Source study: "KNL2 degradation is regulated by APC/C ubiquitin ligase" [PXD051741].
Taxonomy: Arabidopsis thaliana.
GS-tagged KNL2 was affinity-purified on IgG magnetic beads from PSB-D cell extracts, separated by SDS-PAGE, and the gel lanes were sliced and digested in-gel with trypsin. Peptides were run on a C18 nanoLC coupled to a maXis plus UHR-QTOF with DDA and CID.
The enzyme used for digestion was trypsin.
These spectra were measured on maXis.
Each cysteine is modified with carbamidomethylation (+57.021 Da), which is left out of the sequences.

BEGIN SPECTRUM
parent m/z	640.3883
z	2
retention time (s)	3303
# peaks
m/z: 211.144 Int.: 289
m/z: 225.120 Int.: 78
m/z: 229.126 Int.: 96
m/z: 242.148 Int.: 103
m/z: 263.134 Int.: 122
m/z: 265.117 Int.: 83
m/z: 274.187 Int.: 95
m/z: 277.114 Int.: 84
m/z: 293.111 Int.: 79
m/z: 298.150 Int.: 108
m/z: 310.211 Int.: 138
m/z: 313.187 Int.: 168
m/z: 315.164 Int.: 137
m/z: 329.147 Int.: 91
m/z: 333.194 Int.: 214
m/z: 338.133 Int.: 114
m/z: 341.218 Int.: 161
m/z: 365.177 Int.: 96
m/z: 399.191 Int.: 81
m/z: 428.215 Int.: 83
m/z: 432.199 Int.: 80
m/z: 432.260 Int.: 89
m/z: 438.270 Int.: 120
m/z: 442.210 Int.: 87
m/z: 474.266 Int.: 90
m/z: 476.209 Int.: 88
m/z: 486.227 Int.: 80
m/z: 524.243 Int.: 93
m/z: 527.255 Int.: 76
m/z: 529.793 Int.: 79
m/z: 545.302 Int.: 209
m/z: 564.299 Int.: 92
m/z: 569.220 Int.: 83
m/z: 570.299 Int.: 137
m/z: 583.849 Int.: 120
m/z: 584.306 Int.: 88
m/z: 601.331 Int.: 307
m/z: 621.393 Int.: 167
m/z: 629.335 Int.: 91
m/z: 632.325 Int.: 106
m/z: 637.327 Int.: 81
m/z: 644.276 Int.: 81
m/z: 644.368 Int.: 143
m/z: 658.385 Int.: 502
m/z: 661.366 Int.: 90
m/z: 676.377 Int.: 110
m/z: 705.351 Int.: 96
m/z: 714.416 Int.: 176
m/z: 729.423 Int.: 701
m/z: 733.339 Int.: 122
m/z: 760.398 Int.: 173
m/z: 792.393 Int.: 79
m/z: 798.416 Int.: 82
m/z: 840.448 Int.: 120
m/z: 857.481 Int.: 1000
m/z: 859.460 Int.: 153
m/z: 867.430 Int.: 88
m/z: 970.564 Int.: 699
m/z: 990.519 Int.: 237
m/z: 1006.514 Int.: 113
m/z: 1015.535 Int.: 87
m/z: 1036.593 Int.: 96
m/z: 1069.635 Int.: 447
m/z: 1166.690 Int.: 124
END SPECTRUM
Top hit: LPVIQALAAEVR
Posterior probability: 99%
Elemental formula: C58H102N16O16 | Calculated monoisotopic mass: 1278.7660 Da | Error: -3.1 ppm | Share of listed intensity explained: 49% | Bond coverage: 9 of 11 | Stretches of unproven order: A9-E10, V11-R12
Ion assignments: 211.14 (b2), 242.15 (internal IQ), 274.19 (y2), 310.21 (b3), 313.19 (internal IQA), 341.22 (internal VIQ), 438.27 (internal PVIQ), 474.27 (y4), 545.30 (y5), 583.85 (y11(2+)), 658.39 (y6), 729.42 (y7), 840.45 (y8-NH3), 857.48 (y8), 970.56 (y9), 1069.64 (y10), 1166.69 (y11)